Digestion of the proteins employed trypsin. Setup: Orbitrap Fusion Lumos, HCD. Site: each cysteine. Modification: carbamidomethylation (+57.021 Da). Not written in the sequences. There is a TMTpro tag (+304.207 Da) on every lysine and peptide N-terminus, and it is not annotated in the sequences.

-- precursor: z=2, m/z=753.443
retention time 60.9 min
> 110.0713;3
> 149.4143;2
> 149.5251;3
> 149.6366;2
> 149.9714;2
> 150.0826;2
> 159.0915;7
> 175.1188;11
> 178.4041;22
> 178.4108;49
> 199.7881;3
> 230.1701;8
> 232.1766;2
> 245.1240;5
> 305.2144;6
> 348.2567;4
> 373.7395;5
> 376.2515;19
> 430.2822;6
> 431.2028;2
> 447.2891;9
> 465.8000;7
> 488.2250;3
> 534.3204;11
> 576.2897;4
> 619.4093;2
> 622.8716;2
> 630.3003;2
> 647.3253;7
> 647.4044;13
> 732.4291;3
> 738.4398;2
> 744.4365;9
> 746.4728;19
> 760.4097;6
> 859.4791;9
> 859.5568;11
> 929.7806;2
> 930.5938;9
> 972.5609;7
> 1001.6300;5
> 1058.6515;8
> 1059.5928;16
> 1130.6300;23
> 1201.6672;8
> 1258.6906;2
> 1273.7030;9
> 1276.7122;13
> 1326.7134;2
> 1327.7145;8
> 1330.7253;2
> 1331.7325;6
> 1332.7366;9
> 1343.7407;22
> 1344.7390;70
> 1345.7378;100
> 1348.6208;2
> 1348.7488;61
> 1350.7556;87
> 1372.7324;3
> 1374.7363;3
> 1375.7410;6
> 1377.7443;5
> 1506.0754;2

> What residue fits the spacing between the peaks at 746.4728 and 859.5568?
The gap equals 113.0840 and corresponds to leucine or isoleucine (L/I), which has a residue mass of 113.0841.

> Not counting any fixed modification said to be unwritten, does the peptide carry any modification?
No, nothing to report.

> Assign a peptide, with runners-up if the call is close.
AASIVLAAGWSR
Match confidence: 99%

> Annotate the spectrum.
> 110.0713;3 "?"
> 149.4143;2 "?"
> 149.5251;3 "?"
> 149.6366;2 "?"
> 149.9714;2 "?"
> 150.0826;2 "?"
> 159.0915;7 "imm(W)"
> 175.1188;11 "y1"
> 178.4041;22 "?"
> 178.4108;49 "?"
> 199.7881;3 "?"
> 230.1701;8 "?"
> 232.1766;2 "?"
> 245.1240;5 "y2-NH3"
> 305.2144;6 "intact tag"
> 348.2567;4 "a1"
> 373.7395;5 "?"
> 376.2515;19 "b1"
> 430.2822;6 "?"
> 431.2028;2 "y3-NH3"
> 447.2891;9 "b2"
> 465.8000;7 "?"
> 488.2250;3 "y4-NH3"
> 534.3204;11 "b3"
> 576.2897;4 "y5"
> 619.4093;2 "a4"
> 622.8716;2 "?"
> 630.3003;2 "y6-NH3"
> 647.3253;7 "y6"
> 647.4044;13 "b4"
> 732.4291;3 "?"
> 738.4398;2 "?"
> 744.4365;9 "parent-H2O++"
> 746.4728;19 "b5"
> 760.4097;6 "y7"
> 859.4791;9 "y8"
> 859.5568;11 "b6"
> 929.7806;2 "?"
> 930.5938;9 "b7"
> 972.5609;7 "y9"
> 1001.6300;5 "b8"
> 1058.6515;8 "b9"
> 1059.5928;16 "y10"
> 1130.6300;23 "y11"
> 1201.6672;8 "?"
> 1258.6906;2 "?"
> 1273.7030;9 "?"
> 1276.7122;13 "?"
> 1326.7134;2 "?"
> 1327.7145;8 "?"
> 1330.7253;2 "?"
> 1331.7325;6 "?"
> 1332.7366;9 "?"
> 1343.7407;22 "?"
> 1344.7390;70 "?"
> 1345.7378;100 "?"
> 1348.6208;2 "?"
> 1348.7488;61 "?"
> 1350.7556;87 "?"
> 1372.7324;3 "?"
> 1374.7363;3 "?"
> 1375.7410;6 "?"
> 1377.7443;5 "?"
> 1506.0754;2 "?"

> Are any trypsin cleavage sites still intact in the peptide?
None were missed.

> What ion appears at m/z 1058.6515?
The peak at m/z 1058.6515 comes from b9, that is, the first 9 residues (AASIVLAAG), charge 1+.